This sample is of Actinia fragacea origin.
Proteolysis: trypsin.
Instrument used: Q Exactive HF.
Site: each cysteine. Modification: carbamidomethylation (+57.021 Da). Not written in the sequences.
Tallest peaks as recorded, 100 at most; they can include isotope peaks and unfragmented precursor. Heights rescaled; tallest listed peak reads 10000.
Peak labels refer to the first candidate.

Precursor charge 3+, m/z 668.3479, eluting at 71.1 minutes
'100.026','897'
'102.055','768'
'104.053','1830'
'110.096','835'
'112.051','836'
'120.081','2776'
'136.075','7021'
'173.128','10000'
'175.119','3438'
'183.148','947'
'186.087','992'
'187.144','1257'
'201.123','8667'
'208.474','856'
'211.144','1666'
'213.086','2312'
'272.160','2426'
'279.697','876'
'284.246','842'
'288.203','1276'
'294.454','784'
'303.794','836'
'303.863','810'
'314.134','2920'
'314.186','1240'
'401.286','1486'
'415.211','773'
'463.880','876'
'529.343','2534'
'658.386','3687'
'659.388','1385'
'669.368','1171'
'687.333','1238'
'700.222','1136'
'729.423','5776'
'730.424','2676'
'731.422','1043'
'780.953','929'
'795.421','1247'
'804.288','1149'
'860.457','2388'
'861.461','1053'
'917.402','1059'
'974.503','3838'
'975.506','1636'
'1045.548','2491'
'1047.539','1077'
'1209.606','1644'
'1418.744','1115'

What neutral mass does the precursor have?
2002.022 Da. Working: subtract the proton mass 1.00728 from the m/z, then multiply by 3.

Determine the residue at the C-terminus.
Arginine, written R.

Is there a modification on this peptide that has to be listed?
No, none to report.

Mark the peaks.
y1	175.12
y2	288.20
y3	401.29
y4	529.34
y5	658.39
y6	729.42
y7	860.46
y8	974.50
y9	1045.55
y12	1418.74
b2	201.12
b3	272.16
b8	795.42
a2	173.13
PL-CO internal	183.15
AN internal	186.09
PL internal	211.14
PD internal	213.09
PDT internal	314.13
PDTPLY internal	687.33
immonium E	102.06
immonium M	104.05
immonium Y	136.08
y5 M+1	659.39
y6 M+1	730.42
y6 M+2	731.42
y7 M+1	861.46
y8 M+1	975.51

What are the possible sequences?
SIAPDTPLYANMAEQIIR
Reliability: confident, 99%

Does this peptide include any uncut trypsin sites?
No missed sites.

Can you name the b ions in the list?
b2, b3 and b8.

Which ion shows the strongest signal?
Identity of m/z 173.128: a2 - the first 2 residues (SI), charge 1+, minus CO.